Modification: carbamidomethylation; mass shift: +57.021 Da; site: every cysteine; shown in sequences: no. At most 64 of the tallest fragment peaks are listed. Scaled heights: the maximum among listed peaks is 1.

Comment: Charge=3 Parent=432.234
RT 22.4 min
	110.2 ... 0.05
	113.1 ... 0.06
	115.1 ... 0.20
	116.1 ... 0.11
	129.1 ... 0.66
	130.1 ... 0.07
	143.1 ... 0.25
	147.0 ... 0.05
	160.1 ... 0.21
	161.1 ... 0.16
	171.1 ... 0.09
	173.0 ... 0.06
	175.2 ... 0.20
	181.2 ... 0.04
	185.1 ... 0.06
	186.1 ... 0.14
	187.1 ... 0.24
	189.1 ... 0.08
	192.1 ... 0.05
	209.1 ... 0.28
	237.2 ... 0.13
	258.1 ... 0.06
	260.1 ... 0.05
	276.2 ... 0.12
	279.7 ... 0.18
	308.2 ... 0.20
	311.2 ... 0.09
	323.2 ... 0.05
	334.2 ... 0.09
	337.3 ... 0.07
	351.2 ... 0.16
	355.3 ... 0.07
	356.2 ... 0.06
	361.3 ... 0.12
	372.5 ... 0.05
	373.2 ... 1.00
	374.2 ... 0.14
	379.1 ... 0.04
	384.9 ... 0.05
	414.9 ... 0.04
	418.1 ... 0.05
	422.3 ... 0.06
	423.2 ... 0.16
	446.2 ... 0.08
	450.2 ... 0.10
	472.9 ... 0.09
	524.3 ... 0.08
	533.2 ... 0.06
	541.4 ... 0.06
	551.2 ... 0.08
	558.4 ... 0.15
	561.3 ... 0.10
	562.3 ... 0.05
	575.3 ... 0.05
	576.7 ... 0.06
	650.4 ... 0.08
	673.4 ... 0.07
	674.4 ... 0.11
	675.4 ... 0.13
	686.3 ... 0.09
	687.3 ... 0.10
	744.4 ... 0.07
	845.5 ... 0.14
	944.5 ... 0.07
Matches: {"(carb)-VAHVTADGKPTR": "fairly confident, 85%", "other": "doubtful, 15%"}
Modifications: carbamylation on the N-terminus; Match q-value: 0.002
Labelled peaks:
| m/z | ion |
|---|---|
| 110.2 | immonium H |
| 115.1 | a1+ |
| 143.1 | b1+ |
| 175.2 | y1+ |
| 186.1 | a2+ |
| 187.1 | y3++ |
| 258.1 | y2-H2O+ |
| 276.2 | y2+ |
| 279.7 | y5++ |
| 308.2 | b9+++ |
| 323.2 | a3+ |
| 337.3 | y6++ |
| 351.2 | b3+ |
| 355.3 | y3-H2O+ |
| 373.2 | y3+ |
| 374.2 | y3+ 13C |
| 423.2 | y8++ |
| 450.2 | b4+ |
| 472.9 | y9++ |
| 551.2 | b5+ |
| 558.4 | y5+ |
| 561.3 | b11++ |
| 673.4 | y6+ |
| 744.4 | y7+ |
| 845.5 | y8+ |
| 944.5 | y9+ |

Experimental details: The study covers Rhizobium sp. Leaf68 and Sphingomonas sp. Leaf257. Enzyme used for proteolysis: trypsin. The fragmentation method was HCD, and the measurements were made on Orbitrap Fusion. Fragment tolerance: 0.5 m/z.